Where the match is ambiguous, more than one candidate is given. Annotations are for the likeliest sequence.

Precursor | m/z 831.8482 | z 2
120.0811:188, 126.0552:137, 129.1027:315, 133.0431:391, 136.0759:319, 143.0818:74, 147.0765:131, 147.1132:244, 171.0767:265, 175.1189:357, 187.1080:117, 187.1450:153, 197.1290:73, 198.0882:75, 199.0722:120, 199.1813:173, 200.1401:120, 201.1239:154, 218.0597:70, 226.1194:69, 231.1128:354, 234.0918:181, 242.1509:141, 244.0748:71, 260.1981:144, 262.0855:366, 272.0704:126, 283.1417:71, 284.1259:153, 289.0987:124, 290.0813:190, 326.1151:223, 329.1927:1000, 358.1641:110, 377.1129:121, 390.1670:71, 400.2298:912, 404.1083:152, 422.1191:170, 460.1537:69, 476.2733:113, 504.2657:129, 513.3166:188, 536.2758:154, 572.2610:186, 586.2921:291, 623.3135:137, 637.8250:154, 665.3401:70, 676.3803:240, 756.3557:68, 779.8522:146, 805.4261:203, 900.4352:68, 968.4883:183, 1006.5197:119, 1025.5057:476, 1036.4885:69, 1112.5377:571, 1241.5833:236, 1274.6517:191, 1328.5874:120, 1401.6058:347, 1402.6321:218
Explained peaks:
175.1189 → y1+
329.1927 → y3+
400.2298 → y4+
513.3166 → y5+
676.3803 → y6+
805.4261 → y7+
968.4883 → y8+
1025.5057 → y9+
1112.5377 → y10+
1241.5833 → y11+
1401.6058 → y12+
262.0855 → b2+
422.1191 → b3+
244.0748 → b2-H2O+
404.1083 → b3-H2O+
133.0431 → a1+
234.0918 → a2+
226.1194 → int. APG
272.0704 → int. C[Carbamidomethyl]E-H2O
290.0813 → int. C[Carbamidomethyl]E
377.1129 → int. C[Carbamidomethyl]ES
136.0759 → Y immonium
Rank 1: C[Carbamidomethyl]TC[Carbamidomethyl]ESGYEYIAPGR 99%
Theoretical neutral mass: 1661.6814 Da; Intensity explained: 53%; Bonds covered: 11 of 13; Order taken from the database: C1-T2, P12-G13

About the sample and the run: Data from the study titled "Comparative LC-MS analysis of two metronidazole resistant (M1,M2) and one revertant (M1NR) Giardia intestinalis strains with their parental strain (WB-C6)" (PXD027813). The biological material was derived from Giardia lamblia ATCC 50803. The sample: material: trophozoite cells; medium: TYI-S-33; strain: WB-C6; genotype: parental, metronidazole sensitive. For digestion, trypsin was used. The fragmentation method was HCD, and the measurements were made on Q Exactive Plus.